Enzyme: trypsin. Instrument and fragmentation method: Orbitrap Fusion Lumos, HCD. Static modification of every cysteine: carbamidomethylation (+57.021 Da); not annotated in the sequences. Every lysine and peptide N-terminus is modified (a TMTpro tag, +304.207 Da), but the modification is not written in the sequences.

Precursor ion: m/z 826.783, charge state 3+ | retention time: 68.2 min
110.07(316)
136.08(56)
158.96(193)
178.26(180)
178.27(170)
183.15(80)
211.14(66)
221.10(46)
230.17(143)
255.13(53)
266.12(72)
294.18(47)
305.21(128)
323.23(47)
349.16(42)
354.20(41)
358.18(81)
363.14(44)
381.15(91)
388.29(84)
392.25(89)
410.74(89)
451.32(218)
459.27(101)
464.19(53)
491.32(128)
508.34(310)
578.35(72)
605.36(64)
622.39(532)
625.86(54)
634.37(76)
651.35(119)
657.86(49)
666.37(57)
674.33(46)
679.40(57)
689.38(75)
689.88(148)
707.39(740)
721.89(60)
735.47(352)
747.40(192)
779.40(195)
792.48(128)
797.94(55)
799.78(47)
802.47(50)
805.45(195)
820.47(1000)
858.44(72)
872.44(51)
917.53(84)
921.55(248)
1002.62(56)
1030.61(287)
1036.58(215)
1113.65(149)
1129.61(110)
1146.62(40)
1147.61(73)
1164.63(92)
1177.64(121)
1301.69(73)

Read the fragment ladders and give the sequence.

Precursor at m/z 826.783 and 3+, hence neutral mass 2477.327 Da.

Starting from water plus a proton (19.018), the y series reads from the C-terminus:
y1 451.32: +432.30 = K(+304.21)
y2 508.34: +57.02 = G
y3 622.39: +114.05 = N
y4 735.47: +113.08 = L/I
y5 921.55: +186.08 = W
y6 1036.58: +115.03 = D
y7 1164.63: +128.05 = Q
y8 1301.69: +137.06 = H
Last y ion to whole peptide (MH+): 1176.64 = an open gap

With a proton (1.007) as the starting point, the b ladder from the N-terminus reads:
b1 392.25: +391.24 = S with the terminal +304.21
b2 491.32: +99.07 = V
b3 578.35: +87.03 = S
b4 707.39: +129.04 = E
b5 820.47: +113.08 = L/I
b6 917.53: +97.06 = P
b7 1030.61: +113.08 = L/I
b8 1177.64: +147.03 = M(+15.99)

Answer: the peptide is SVSELPIM(ox)HQDWLNGK, with calculated mass 2477.323 Da. Caveat: nothing in these steps tells L from I.

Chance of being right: 0.99
Peak assignments: 110.07 imm(H), 183.15 int LP-CO, 211.14 int LP, 266.12 int HQ, 305.21 whole tag, 358.18 int PIM(ox), 381.15 int HQD, 392.25 b1, 451.32 y1, 491.32 b2, 508.34 y2, 578.35 b3, 605.36 y3-NH3, 622.39 y3, 651.35 y8 2+, 657.86 b9 2+, 689.38 b4-H2O, 707.39 b4, 721.89 b10 2+, 735.47 y4, 779.40 b11 2+, 792.48 a5, 802.47 b5-H2O, 805.45 parent-CH4SO 3+, 820.47 b5, 872.44 b12 2+, 917.53 b6, 921.55 y5, 1002.62 a7, 1030.61 b7, 1036.58 y6, 1113.65 b8-CH4SO, 1146.62 y7-H2O, 1147.61 y7-NH3, 1164.63 y7, 1177.64 b8, 1301.69 y8